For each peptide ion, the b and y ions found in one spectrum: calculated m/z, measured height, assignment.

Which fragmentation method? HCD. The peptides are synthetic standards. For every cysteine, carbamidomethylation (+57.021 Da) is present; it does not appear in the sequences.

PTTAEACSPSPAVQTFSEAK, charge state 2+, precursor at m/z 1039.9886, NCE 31
147.113=7 y1, 199.108=17 b2, 218.150=22 y2,
300.155=28 b3, 347.193=7 y3, 371.193=32 b4,
434.225=27 y4, 500.235=54 b5, 539.282=6 y10^2,
571.272=39 b6, 581.293=25 y5, 631.325=4 y12^2,
682.341=36 y6, 731.303=12 b7, 810.399=41 y7,
818.335=18 b8, 909.468=16 y8, 980.505=3 y9,
1002.420=12 b10, 1077.557=60 y10, 1164.589=13 y11,
1170.510=7 b12, 1261.642=100 y12, 1269.578=6 b13,
1348.674=45 y13, 1397.637=2 b14, 1508.705=33 y14,
1579.742=27 y15, 1708.785=9 y16, 1779.822=5 y17

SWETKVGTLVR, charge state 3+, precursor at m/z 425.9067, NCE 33
175.119=14 y1, 194.139=1 y3^2, 274.119=24 b2,
274.187=7 y2, 386.756=14 y7^2, 387.271=12 y3,
403.161=1 b3, 437.279=11 y8^2, 488.319=9 y4,
501.801=8 y9^2, 545.341=100 y5, 594.840=1 y10^2,
644.409=73 y6, 772.504=13 y7, 873.552=5 y8

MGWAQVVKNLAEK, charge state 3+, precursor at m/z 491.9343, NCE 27
147.113=3 y1, 189.069=6 b2, 276.155=2 y2,
347.193=2 y3, 351.711=1 y6^2, 375.149=1 b3,
401.245=1 y7^2, 446.186=1 b4, 450.779=1 y8^2,
460.277=1 y4, 514.809=5 y9^2, 550.327=19 y10^2,
574.320=3 y5, 643.367=24 y11^2, 671.878=100 y12^2,
702.414=5 y6, 772.381=1 b7, 801.483=6 y7,
900.551=4 y8, 1028.610=2 y9, 1099.647=2 y10

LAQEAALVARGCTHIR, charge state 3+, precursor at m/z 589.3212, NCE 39
175.119=100 y1, 185.128=26 b2, 288.203=10 y2,
313.187=9 b3, 450.235=6 y7^2, 485.754=16 y8^2,
513.267=6 b5, 535.288=41 y9^2, 591.830=33 y10^2,
627.348=47 y11^2, 662.867=85 y12^2, 671.351=5 b13^2,
686.340=7 y5, 727.388=77 y13^2, 743.362=23 y6,
791.418=61 y14^2, 826.936=56 y15^2

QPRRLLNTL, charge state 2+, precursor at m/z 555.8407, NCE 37
132.102=20 y1, 226.119=6 b2, 233.150=34 y2,
269.664=9 b4^2, 326.206=6 b5^2, 365.235=8 y6^2,
382.748=6 b6^2, 439.770=18 b7^2, 460.277=7 y4,
490.293=63 b8^2, 491.811=11 y8^2, 538.321=100 b4,
729.462=16 y6

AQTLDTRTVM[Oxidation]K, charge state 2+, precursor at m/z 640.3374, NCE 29
147.113=47 y1, 200.103=100 b2, 294.148=48 y2,
301.151=45 b3, 540.790=51 y9^2, 751.413=53 y6,
866.440=56 y7, 979.524=60 y8, 986.527=50 b9,
1080.572=88 y9

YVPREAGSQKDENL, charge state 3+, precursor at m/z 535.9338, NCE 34
132.102=10 y1, 246.145=7 y2, 263.139=26 b2,
375.187=2 y3, 545.754=1 y10^2, 616.307=12 b11^2,
618.309=5 y5, 623.805=1 y11^2, 645.336=1 b5,
672.331=100 y12^2, 680.828=3 b12^2, 716.373=1 b6,
721.865=3 y13^2, 737.850=3 b13^2, 746.368=1 y6,
773.394=1 b7, 833.400=1 y7, 860.426=1 b8,
890.421=1 y8, 961.458=1 y9, 988.485=3 b9,
1090.501=1 y10, 1116.580=1 b10

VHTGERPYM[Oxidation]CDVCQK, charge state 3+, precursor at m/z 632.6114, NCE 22
147.113=2 y1, 237.135=44 b2, 275.171=1 y2,
338.182=8 b3, 340.677=1 b6^2, 435.202=1 y3,
534.270=4 y4, 544.253=1 b9^2, 608.743=1 y9^2,
624.268=4 b10^2, 681.782=5 b11^2, 686.794=1 y10^2,
731.316=2 b12^2, 751.315=1 y11^2, 779.826=20 y12^2,
809.328=1 y6, 811.331=2 b13^2, 830.350=100 y13^2,
875.361=1 b14^2, 898.879=1 y14^2

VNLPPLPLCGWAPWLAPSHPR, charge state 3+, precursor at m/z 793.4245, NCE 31
175.119=3 y1, 214.119=78 b2, 272.172=10 y2,
297.161=8 y5^2, 327.203=10 b3, 332.680=3 y6^2,
409.231=2 y3, 424.255=2 b4, 496.263=3 y4,
530.788=15 y9^2, 566.307=5 y10^2, 593.315=51 y5,
634.392=3 b6, 664.353=38 y6, 767.872=1 y13^2,
777.437=27 y7, 824.414=1 y14^2, 872.941=14 y15^2,
929.483=3 y16^2, 963.516=10 y8, 978.009=9 y17^2,
1026.535=100 y18^2, 1060.569=50 y9, 1061.581=26 b10,
1131.606=14 y10, 1247.661=1 b11, 1317.685=3 y11,
1318.698=2 b12, 1374.707=5 y12, 1534.737=3 y13,
1744.874=7 y15

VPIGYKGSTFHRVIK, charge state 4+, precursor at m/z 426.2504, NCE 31
147.113=46 y1, 197.128=11 b2, 260.197=9 y2,
300.852=1 y7^3, 326.716=8 y5^2, 329.863=1 y8^3,
348.870=3 y9^3, 358.211=1 b7^2, 359.265=3 y3,
367.234=1 b4, 391.568=3 y10^3, 400.250=9 y6^2,
445.923=5 y11^3, 448.579=7 b12^3, 450.774=10 y7^2,
464.930=56 y12^3, 494.290=8 y8^2, 502.624=59 y13^3,
515.366=10 y4, 519.296=2 b14^3, 522.801=44 y9^2,
525.785=5 b10^2, 530.297=2 b5, 534.975=100 y14^3,
586.849=33 y10^2, 652.425=13 y5, 668.380=10 y11^2,
672.365=6 b12^2, 696.891=94 y12^2, 715.414=2 b7,
753.433=32 y13^2, 799.494=6 y6, 900.541=3 y7,
987.573=3 y8, 1044.595=15 y9, 1172.690=1 y10

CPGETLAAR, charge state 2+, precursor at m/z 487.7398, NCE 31
175.119=12 y1, 246.156=7 y2, 258.091=8 b2,
315.112=12 b3, 317.193=19 y3, 407.725=65 y8^2,
430.277=21 y4, 444.155=5 b4, 531.325=55 y5,
545.202=1 b5, 660.367=25 y6, 717.389=100 y7,
814.442=31 y8

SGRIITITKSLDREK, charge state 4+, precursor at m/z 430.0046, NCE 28
145.061=2 b2, 147.113=23 y1, 207.627=4 b4^2,
216.632=5 y3^2, 264.169=7 b5^2, 301.162=15 b3,
314.692=13 b6^2, 326.186=11 y8^3, 363.880=7 y9^3,
371.235=4 b7^2, 374.203=14 y6^2, 397.563=12 y10^3,
414.246=44 b4, 421.758=4 b8^2, 432.257=7 y3,
435.258=2 y11^3, 438.251=27 y7^2, 488.775=100 y8^2,
524.302=7 b14^3, 524.986=4 y13^3, 527.330=30 b5,
529.322=4 b10^2, 543.993=18 y14^3, 545.317=53 y9^2,
547.283=9 y4, 595.841=81 y10^2, 628.378=36 b6,
643.377=3 b12^2, 652.383=3 y11^2, 660.367=8 y5,
741.462=5 b7, 747.400=40 y6, 875.495=6 y7,
976.542=7 y8